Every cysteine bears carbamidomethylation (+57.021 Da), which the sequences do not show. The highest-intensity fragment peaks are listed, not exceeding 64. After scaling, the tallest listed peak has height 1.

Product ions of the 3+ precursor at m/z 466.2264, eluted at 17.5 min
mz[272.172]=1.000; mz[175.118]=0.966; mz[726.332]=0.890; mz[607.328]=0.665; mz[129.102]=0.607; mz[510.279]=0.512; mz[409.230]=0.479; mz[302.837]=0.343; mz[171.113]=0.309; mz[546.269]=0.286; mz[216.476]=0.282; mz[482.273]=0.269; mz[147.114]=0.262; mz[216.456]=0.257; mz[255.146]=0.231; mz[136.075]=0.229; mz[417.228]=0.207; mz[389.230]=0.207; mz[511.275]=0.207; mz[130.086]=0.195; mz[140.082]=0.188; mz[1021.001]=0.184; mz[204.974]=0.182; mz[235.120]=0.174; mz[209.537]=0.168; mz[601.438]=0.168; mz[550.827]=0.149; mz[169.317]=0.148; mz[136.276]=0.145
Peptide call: RM[Oxidation]IEEDPTHPR
Match confidence: 99%
Other possibilities: none
Modified residues: oxidation on M2
Calculated monoisotopic mass: 1395.6565 Da
Error: +0.6 ppm
Protein's organism: Proteus mirabilis
What each peak is: y2 at 272.17, y1 at 175.12, y5 at 607.33, y4 at 510.28, y3 at 409.23, b4 at 546.27, b4-CH4SO at 482.27, y2-NH3 at 255.15, b3 at 417.23, a3 at 389.23, int. HP at 235.12

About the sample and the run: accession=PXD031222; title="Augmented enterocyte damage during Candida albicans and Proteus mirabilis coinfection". Organisms in this study: Candida albicans and Proteus mirabilis HI4320. Proteins were cut into peptides with trypsin. The peptides were measured on Q Exactive HF.